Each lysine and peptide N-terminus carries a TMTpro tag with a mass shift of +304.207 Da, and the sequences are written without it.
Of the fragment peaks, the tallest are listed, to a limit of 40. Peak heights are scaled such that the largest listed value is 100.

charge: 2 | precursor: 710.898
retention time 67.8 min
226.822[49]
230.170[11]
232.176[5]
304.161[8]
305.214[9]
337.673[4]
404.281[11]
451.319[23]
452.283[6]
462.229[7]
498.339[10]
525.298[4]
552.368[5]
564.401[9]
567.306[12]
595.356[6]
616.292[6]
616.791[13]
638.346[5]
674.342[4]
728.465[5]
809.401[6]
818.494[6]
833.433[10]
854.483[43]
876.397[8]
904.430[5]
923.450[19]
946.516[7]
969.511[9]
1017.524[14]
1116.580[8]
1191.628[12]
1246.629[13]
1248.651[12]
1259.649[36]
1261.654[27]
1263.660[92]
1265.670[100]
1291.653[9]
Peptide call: FDAGNNPLLR
How sure: 99%
Mods: only the fixed ones
Formula: C57[13C]7H102N16[15N]2O18
Theoretical neutral mass: 1419.7795 Da
Measured neutral mass: 1419.781 Da
Peak labels:
- 305.214: intact tag
- 452.283: b1
- 498.339: y4
- 567.306: b2
- 595.356: y5-NH3
- 638.346: b3
- 854.483: y8
- 923.450: b6
- 969.511: y9

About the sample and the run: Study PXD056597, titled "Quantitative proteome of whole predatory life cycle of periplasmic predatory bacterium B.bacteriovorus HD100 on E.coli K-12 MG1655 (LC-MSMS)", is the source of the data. Organism of origin: Bdellovibrio bacteriovorus HD100. Recorded for this sample: strain: HD100 and K-12 MG1655; material: cell pellet; genotype: wild type; medium: Ca/HEPES buffer. Protease used: trypsin. Analysis was carried out on Orbitrap Fusion Lumos.